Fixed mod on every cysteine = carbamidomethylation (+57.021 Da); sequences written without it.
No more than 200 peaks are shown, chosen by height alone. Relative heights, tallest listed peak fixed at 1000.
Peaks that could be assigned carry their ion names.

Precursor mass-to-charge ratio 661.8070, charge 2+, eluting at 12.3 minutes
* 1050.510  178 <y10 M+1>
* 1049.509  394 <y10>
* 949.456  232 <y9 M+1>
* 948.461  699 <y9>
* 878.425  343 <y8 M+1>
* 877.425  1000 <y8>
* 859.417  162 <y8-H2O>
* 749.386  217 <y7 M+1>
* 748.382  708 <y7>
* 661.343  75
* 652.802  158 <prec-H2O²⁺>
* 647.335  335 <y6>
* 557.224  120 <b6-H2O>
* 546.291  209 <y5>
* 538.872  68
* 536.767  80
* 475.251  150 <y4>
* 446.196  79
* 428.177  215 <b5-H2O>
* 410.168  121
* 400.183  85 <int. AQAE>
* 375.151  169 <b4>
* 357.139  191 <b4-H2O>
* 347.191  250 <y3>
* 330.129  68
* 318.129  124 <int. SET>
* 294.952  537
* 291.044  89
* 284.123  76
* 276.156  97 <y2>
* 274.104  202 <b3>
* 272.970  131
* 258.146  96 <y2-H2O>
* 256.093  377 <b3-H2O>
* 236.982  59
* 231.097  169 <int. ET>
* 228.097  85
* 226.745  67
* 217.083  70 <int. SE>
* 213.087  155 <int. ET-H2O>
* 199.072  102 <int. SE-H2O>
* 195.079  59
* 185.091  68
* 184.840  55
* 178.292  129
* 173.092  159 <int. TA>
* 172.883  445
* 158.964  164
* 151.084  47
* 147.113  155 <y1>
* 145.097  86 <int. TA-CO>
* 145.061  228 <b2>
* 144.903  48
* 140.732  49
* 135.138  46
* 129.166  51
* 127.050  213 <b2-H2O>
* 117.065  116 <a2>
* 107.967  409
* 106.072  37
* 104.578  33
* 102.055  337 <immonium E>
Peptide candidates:
- GSETAETTAQAEK [firm]
Mods: none
Formula: C52H87N15O25
Calculated mass: 1321.5998 Da
Precursor mass error: -0.2 ppm
Explained intensity: 73%
Cleavages seen: 11 of 12
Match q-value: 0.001
Source protein: Nuclear pore complex protein Nup153 (ranbp2.L, A0A8J1MB46)
Species: Xenopus laevis
Neutral mass: 1321.599 Da

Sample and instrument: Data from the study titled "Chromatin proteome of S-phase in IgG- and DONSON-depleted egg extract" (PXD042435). Species of origin: Xenopus laevis. The sample: material: egg extract replicating chromatin; fraction: band 03. Proteolysis was carried out with trypsin. Instrument = Orbitrap Fusion Lumos.